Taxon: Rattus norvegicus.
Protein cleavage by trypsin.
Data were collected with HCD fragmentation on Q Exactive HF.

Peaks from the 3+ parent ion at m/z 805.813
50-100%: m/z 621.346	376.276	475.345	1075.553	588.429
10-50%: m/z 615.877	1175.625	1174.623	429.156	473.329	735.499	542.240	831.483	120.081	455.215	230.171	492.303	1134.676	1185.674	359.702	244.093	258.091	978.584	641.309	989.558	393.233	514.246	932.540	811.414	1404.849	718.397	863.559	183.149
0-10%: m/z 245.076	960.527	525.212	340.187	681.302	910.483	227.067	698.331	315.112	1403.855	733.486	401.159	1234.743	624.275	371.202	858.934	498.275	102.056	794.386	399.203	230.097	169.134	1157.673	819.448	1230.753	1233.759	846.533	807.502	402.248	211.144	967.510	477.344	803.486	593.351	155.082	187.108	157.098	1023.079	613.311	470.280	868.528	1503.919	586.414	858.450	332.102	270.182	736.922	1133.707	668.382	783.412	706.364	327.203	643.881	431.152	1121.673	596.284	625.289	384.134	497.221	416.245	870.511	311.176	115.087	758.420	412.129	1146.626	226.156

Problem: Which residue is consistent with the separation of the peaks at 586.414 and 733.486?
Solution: Peak-to-peak difference 147.072; matches phenylalanine (F), residue mass 147.068.

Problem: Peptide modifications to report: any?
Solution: Yes, it bears a TMT 6/10/11-plex tag on the N-terminus, oxidation on M4 and a TMT 6/10/11-plex tag on K18.

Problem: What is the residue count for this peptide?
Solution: Residues: 18.

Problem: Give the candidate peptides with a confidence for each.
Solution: [TMT6plex]-ISEM[Oxidation]LLGPVPPGFVFLPK[TMT6plex] (99%)

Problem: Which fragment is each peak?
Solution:
376.276  y1
615.877  y9^2+
473.329  y2
120.081  immonium F
230.171  intact tag
1185.674  b9
989.558  b7
932.540  b6
733.486  y4
102.056  immonium E
819.448  b5
1230.753  y9
586.414  y3
1133.707  y8
706.364  b4
1121.673  b9-CH4SO

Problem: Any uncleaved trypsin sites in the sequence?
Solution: Zero.

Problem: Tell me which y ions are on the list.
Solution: y1, y2, y3, y4, y8 and y9.

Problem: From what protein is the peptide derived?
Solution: tRNA-dihydrouridine(47) synthase [NAD(P)(+)]-like (Dus3l, Q3KRC5), residues 616 to 633.

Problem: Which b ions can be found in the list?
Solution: b4, b5, b6, b7 and b9.